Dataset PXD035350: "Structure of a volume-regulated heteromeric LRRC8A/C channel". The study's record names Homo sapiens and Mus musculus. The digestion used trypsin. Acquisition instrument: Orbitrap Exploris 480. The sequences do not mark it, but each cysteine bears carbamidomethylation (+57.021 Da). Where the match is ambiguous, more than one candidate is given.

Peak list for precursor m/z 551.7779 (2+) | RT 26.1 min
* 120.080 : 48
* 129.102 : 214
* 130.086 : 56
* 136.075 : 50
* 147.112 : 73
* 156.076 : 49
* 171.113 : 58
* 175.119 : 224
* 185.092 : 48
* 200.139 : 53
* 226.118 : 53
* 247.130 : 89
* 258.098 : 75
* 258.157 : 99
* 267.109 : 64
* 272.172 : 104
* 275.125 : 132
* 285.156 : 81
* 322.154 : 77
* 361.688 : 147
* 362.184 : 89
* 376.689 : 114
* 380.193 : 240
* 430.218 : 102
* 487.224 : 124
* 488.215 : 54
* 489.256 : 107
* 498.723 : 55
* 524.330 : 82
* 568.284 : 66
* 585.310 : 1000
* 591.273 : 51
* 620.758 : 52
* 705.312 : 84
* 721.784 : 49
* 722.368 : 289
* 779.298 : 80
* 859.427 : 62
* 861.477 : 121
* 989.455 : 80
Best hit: IGNLNSENNK
Estimated probability: 90%
Modified residues: none
Theoretical neutral mass: 1101.5415 Da
Precursor error: -0.2 ppm
Cleavages seen: 6 of 9
Termini: one end was not made by the enzyme
Labelled peaks: {"y1 +K": 147.112, "y5": 591.273, "y6 +N": 705.312, "y9 +GNL": 989.455, "b2 +IG": 171.113, "b3 +N": 285.156, "y1-H2O": 129.102, "y1-NH3": 130.086}